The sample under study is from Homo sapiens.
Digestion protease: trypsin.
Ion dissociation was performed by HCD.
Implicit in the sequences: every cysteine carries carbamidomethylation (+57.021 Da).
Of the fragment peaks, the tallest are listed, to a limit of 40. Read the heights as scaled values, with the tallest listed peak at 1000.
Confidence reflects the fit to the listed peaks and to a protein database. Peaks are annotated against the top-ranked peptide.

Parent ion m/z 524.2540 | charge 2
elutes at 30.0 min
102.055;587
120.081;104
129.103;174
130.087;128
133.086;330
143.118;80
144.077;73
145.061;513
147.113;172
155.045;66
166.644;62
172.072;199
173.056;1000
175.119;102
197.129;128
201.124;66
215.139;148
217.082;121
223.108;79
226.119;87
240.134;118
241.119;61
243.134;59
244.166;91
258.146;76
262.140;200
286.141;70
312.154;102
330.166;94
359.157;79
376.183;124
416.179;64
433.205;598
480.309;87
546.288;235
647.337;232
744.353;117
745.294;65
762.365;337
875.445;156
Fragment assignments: 147.113: y1, 262.140: y2, 376.183: y3, 433.205: y4, 546.288: y5, 647.337: y6, 762.365: y7, 875.445: y8, 173.056: b1, 286.141: b2, 129.103: y1-18, 130.087: y1-17, 359.157: y3-17, 416.179: y4-17, 744.353: y7-18, 145.061: a1, 258.146: a2, 144.077: internal-GN-28, 172.072: internal-GN, 197.129: internal-TL-18, 215.139: internal-TL, 217.082: internal-DT, 312.154: internal-LDT-18, 330.166: internal-LDT
Proposed sequence: [Carbamyl]-Q[Deamidated]LDTLGNDK, firm, 99%
Modifications: carbamylation on the N-terminus and deamidation on Q1 | Molecular formula: C42H70N12O19 | Theoretical neutral mass: 1046.4880 Da | Error: +5.2 ppm | Explained intensity: 72% | Cleavages seen: 8 of 8 | Taxon: Homo sapiens | Measured neutral mass: 1046.493 Da